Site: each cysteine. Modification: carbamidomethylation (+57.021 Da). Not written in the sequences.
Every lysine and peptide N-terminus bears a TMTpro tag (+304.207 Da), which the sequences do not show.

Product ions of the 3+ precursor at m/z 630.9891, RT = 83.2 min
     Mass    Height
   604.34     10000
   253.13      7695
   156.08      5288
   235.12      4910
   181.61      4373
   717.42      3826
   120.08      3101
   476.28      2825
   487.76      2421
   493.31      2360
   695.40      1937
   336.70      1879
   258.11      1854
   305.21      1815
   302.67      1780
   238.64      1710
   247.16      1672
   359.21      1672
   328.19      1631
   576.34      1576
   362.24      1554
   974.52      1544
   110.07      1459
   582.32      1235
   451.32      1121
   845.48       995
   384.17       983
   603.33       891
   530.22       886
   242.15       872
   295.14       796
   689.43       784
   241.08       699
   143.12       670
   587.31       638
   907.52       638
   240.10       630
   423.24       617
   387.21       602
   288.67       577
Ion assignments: 156.08 [y(1)] | 253.13 [y(2)] | 384.17 [y(3)] | 362.24 [b(1)] | 476.28 [b(2)] | 604.34 [b(3)] | 717.42 [b(4)] | 845.48 [b(5)] | 974.52 [b(6)] | 235.12 [y(2)-H2O] | 587.31 [b(3)-NH3] | 576.34 [a(3)] | 689.43 [a(4)] | 240.10 [int. QE-H2O] | 242.15 [int. QL] | 258.11 [int. QE] | 387.21 [int. AAML] | 110.07 [imm(H)] | 120.08 [imm(F)] | 305.21 [whole tag]
Potential peptides:
  GNQLQEFAAMLMPH [0.99]
PTMs: only the fixed ones | Elemental formula: C77[13C]7H132N20[15N]2O23S2 | Calculated mass: 1889.9453 Da | Error: +0.1 ppm | Intensity explained: 64% | Bond coverage: 9 of 13 | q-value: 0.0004 | Stretches of unproven order: F7-L11

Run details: This one is from Homo sapiens. The study asks why Merkel cell carcinoma cells are sensitive to PRMT5 inhibition. Cells were treated with a PRMT5 inhibitor for 4, 8 or 12 days and profiled by multiplexed TMT proteomics, alongside CRISPR screening and transcriptome analysis of detained intron splicing. Recorded for this sample: material: Merkel cell carcinoma cells. The digesting enzyme was trypsin. The mass spectrometer used was Orbitrap Eclipse, with HCD as the fragmentation method.